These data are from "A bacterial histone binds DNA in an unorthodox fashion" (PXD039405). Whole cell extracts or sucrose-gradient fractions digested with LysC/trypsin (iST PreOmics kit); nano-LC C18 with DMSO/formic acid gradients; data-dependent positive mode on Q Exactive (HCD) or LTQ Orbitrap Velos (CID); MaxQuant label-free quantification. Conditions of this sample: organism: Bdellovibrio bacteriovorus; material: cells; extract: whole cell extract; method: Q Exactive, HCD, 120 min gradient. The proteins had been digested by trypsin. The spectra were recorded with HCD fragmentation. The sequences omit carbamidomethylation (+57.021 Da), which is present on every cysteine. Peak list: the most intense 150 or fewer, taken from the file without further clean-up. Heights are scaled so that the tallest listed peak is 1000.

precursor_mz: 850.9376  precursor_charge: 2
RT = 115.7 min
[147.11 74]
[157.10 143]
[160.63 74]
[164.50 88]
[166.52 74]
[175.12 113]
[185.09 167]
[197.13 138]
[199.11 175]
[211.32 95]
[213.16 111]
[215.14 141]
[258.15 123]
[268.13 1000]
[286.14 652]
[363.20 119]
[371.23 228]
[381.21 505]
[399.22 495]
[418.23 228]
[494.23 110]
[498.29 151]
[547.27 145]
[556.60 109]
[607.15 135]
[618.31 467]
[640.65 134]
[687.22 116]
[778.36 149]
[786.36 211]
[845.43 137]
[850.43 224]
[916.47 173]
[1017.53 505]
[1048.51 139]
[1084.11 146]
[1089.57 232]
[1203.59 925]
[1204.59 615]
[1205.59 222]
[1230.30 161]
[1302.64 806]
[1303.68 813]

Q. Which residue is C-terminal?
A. Lysine, written K.

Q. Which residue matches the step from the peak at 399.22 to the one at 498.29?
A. It works out to 99.07, which fits valine (V) (residue mass 99.07).

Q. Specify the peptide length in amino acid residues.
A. Peptide length = 17 residues.

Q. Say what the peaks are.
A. 147.11: y1, 418.23: y4, 547.27: y5, 618.31: y6, 845.43: y8, 916.47: y9, 1017.53: y10, 1203.59: y12, 1302.64: y13, 185.09: b2, 286.14: b3, 399.22: b4, 498.29: b5, 268.13: b3-H2O, 381.21: b4-H2O, 157.10: a2, 258.15: a3, 371.23: a4, 197.13: internal-TI-H2O, 199.11: internal-PT, 215.14: internal-TI, 1204.59: y12 M+1, 1205.59: y12 M+2

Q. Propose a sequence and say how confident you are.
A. SPTIVDATANLAEAAEK
Confidence in the match: very strong, 99%
Other candidates: none close

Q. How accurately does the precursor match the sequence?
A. Against the calculated m/z of 850.9387, the error is -1.3 ppm.

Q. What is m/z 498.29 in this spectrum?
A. mz=498.29; ion=b5; description=the first 5 residues (SPTIV), charge 1+